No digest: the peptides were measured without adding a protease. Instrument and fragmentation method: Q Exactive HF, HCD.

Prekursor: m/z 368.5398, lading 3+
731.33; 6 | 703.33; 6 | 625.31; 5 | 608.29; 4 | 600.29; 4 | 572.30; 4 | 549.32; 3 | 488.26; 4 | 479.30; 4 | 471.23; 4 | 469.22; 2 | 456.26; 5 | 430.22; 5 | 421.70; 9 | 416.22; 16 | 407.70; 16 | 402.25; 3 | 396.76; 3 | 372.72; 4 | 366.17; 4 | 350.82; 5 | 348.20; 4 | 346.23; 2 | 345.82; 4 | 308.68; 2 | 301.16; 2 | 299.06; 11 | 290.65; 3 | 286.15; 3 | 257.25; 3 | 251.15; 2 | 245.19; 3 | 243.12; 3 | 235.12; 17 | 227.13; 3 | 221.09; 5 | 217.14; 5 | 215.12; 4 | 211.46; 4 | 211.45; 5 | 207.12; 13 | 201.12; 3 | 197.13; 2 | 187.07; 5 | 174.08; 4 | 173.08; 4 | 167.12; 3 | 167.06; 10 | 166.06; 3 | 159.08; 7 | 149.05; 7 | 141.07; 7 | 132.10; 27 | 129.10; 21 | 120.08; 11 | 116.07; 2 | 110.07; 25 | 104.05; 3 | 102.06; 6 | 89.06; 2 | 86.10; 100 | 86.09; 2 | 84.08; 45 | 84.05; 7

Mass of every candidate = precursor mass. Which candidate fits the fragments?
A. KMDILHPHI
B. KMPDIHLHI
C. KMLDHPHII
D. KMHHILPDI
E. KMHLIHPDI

The answer is KMLDHPHII, option C. Ion matches (b and y): 3 for A, 2 for B, 7 for C, 2 for D and 2 for E.

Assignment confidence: 99%
Fragment assignments: L/I immonium at 86.10, K-NH3 immonium at 84.08, y1 at 132.10, H immonium at 110.07, b7-NH3++ at 421.70, b7++ at 430.22, b5 at 625.31, y4 at 479.30, b4 at 488.26, b4-NH3 at 471.23, internal PHI at 348.20, b5-NH3 at 608.29, y2 at 245.19, M immonium at 104.05, b2-NH3 at 243.12, y5++ at 308.68